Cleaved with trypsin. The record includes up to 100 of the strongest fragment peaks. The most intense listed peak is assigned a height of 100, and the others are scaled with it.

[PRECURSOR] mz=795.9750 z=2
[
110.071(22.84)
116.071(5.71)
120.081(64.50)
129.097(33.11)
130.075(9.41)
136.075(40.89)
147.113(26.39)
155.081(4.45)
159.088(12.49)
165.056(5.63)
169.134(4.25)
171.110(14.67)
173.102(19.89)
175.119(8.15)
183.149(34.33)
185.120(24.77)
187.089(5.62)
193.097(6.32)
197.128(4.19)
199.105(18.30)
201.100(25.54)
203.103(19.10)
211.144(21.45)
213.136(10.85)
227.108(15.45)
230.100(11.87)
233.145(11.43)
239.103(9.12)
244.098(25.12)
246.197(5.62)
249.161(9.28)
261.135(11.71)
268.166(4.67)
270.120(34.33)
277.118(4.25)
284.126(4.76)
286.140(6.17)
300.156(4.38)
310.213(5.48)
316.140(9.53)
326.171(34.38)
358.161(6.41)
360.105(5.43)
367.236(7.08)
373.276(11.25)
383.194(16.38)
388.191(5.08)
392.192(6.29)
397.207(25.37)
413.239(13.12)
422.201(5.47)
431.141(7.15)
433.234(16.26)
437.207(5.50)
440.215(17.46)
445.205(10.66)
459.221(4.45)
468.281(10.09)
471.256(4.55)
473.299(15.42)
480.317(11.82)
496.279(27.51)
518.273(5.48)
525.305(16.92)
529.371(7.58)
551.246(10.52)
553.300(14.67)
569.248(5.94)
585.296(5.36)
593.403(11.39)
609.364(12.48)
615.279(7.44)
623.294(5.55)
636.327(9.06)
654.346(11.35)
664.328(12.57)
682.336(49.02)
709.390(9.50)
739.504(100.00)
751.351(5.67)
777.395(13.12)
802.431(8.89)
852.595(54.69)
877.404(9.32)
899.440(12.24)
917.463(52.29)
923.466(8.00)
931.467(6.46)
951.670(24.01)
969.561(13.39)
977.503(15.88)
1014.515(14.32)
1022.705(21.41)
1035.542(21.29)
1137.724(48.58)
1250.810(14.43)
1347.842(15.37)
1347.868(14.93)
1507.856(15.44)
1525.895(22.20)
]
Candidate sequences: {"NEPLDAVIPIGVLIK": "secure"}
Formula: C74H127N17O21; Calculated monoisotopic mass: 1589.9392 Da; Precursor error: -2.4 ppm; Intensity explained: 31%; Backbone bonds with an ion: 10 of 14; Observed mass: 1589.935 Da; Order not fixed by the main ion series: N1-E2, P9-I10, G11-V12
Assigned peaks: 147.11 -> y1+, 268.17 -> int(PIG), 286.14 -> int(DAV), 300.16 -> int(LDA), 310.21 -> int(VIP), 326.17 -> int(PLD), 367.24 -> int(PIGV), 373.28 -> y3+, 397.21 -> int(PLDA), 437.21 -> b4-NH3+, 480.32 -> int(PIGVL), 496.28 -> int(PLDAV), 529.37 -> y5+, 551.25 -> b5-H2O+, 569.25 -> b5+, 593.40 -> int(PIGVLI), 609.36 -> int(PLDAVI), 739.50 -> y7+, 852.60 -> y8+, 951.67 -> y9+, 1022.71 -> y10+, 1137.72 -> y11+, 1250.81 -> y12+, 1347.87 -> y13+